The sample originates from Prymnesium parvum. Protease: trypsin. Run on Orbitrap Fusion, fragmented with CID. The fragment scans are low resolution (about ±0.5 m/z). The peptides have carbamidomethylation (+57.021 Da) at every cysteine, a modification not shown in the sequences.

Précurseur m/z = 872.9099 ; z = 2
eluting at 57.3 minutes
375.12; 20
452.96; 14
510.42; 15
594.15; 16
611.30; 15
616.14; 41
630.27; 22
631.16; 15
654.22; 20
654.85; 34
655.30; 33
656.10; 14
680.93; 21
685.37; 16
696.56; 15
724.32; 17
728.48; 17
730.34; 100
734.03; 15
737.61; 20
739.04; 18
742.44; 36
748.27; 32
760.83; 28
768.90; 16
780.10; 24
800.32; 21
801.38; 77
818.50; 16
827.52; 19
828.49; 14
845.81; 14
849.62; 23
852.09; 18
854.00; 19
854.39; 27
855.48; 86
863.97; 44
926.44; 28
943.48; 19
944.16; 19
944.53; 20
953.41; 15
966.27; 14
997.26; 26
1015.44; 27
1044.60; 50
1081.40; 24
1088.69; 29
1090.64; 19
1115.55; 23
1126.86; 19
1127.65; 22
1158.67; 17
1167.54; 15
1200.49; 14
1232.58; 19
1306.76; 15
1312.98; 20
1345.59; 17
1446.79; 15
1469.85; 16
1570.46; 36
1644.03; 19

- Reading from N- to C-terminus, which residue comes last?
  R = arginine.

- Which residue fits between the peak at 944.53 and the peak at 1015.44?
  Between the peaks lies a gap of 70.91, matching alanine (A), for which the residue mass is 71.04.

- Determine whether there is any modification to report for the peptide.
  No, none to report.

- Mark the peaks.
  730.34: y6 | 801.38: y7 | 943.48: y9 | 1044.60: y10 | 1115.55: y11 | 1345.59: y13 | 630.27: b6 | 944.53: b10 | 1015.44: b11 | 1200.49: b13 | 854.39: y8-18 | 616.14: y5 or y12^2 | 926.44: b10-18 or y9-17 | 863.97: precursor-18^2

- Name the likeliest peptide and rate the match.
  1. NTAIDDATAAANAQQNR | 99%

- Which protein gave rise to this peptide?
  Palmitoyltransferase (AB1Y20_008057, A0AB34IVM6), residues 97 to 113.

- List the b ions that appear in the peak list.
  b6, b10, b11 and b13.

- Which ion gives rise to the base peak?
  It is y6 at m/z 730.34: the last 6 residues (NAQQNR), charge 1+.